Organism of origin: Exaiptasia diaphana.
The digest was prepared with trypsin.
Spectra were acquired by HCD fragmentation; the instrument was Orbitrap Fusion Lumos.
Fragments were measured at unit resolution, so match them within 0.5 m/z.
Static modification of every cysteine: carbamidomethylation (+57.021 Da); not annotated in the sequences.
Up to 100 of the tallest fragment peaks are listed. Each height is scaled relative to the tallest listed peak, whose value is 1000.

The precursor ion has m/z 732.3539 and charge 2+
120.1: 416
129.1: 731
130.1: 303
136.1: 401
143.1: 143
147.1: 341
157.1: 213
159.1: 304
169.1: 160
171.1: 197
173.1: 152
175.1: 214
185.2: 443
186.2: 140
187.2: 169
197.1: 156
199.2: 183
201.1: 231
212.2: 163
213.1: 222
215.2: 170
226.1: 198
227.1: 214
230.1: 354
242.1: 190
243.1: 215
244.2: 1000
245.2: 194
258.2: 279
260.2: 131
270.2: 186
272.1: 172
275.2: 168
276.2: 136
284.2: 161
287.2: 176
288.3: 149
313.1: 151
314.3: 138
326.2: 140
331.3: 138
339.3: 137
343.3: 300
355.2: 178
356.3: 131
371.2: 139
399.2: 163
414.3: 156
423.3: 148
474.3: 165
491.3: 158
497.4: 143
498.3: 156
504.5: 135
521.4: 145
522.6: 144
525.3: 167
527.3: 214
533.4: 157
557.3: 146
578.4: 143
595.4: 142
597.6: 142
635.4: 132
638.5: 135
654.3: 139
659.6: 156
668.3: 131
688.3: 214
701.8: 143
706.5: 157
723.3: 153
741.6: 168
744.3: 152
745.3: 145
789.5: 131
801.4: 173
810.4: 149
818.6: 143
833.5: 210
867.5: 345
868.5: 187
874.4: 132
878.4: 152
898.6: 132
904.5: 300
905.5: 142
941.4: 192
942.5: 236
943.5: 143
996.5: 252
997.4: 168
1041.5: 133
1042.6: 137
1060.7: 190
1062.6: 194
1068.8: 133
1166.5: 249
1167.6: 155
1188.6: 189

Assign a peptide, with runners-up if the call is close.
1. DNGDGTYDVLAVPK (confidence 0.99)

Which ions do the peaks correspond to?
{"y2": 244.2, "y1-H2O": 129.1, "imm. Y": 136.1, "b2": 230.1, "y1": 147.1, "y3": 343.3, "y8": 904.5, "b2-NH3": 213.1, "y2-NH3": 227.1, "y5": 527.3, "y2-H2O": 226.1, "y10": 1062.6, "b3-NH3": 270.2, "b3": 287.2, "y7": 741.6, "b2-H2O": 212.2, "y4": 414.3, "b7": 723.3, "y8 iso1": 905.5, "y3-NH3": 326.2, "y7++": 371.2}

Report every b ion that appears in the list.
b2, b3 and b7.

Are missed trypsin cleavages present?
None.

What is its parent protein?
Calponin-homology (CH) domain-containing protein (A0A913WYH0), residues 1885 to 1898.